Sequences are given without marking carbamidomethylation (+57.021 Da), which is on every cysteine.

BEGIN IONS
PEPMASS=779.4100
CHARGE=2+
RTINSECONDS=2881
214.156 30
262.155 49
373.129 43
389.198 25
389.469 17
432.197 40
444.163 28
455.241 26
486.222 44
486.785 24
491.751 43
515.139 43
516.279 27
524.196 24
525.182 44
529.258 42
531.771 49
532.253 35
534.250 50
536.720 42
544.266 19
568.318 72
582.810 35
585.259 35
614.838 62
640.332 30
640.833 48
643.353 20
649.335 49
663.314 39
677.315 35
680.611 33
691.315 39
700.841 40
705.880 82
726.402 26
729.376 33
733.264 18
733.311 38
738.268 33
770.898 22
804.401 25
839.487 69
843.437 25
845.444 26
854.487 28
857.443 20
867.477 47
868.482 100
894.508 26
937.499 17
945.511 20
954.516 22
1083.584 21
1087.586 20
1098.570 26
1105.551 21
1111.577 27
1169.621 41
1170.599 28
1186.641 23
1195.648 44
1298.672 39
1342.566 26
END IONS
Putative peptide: VFHAIWLSSGAQLE
How sure: 99%
Also possible: none found
Precursor error: +4.3 ppm
Cleavages seen: 9 of 13
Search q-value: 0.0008
Cleavage: one end was not made by the enzyme
Peak annotations:
705.880  b13(2+)
568.318  b5
839.487  a7
649.335  b12(2+)
640.833  b12-NH3(2+)
867.477  b7
1169.621  b11
691.315  y7
640.332  b12-H2O(2+)
455.241  b4
1098.570  b10
389.198  y3
804.401  y8
954.516  b8
770.898  precursor-NH3(2+)

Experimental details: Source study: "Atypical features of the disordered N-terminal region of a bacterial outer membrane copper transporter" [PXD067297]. Material from Caulobacter vibrioides NA1000 was analysed. Periplasmic/OM extraction with Zwittergent, FASP digestion with trypsin or trypsin/Glu-C, nanoElute C18 column, timsTOF Pro PASEF, Mascot search. Experimental condition: strain: NA1000; medium: PYE. Digest: trypsin. Recorded on timsTOF Pro.